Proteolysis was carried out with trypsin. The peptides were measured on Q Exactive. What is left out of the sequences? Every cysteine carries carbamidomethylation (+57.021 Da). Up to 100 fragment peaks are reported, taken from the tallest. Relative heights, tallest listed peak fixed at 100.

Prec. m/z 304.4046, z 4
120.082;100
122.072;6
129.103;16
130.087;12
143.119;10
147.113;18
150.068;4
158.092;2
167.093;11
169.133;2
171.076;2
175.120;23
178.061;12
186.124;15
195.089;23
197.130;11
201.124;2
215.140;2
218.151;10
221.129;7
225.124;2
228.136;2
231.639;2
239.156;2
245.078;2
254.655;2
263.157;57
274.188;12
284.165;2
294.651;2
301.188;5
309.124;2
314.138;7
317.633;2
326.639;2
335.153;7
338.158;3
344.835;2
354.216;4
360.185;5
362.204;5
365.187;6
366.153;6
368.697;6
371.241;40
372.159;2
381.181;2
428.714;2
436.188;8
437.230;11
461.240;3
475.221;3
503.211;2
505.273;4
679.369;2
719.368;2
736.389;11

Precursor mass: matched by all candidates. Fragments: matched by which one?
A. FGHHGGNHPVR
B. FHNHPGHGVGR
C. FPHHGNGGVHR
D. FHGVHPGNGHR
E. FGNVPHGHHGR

Option: A; peptide: FGHHGGNHPVR. Matched b and y ions: 9 for A, 2 for B, 1 for C, 2 for D and 1 for E.

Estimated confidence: 99%
Matched peaks: immonium F (120.082); y_1-NH3 (158.092); internal GH-CO (167.093); internal PV-CO (169.133); y_1 (175.120); y_3++ (186.124); internal GH (195.089); internal PV (197.130); y_4++ (254.655); y_2 (274.188); y_3-NH3 (354.216); y_7-NH3++ (360.185); internal HGGN (366.153); y_7++ (368.697); y_3 (371.241); y_8-NH3++ (428.714); y_8++ (437.230); y_6 (679.369); y_7-NH3 (719.368); y_7 (736.389)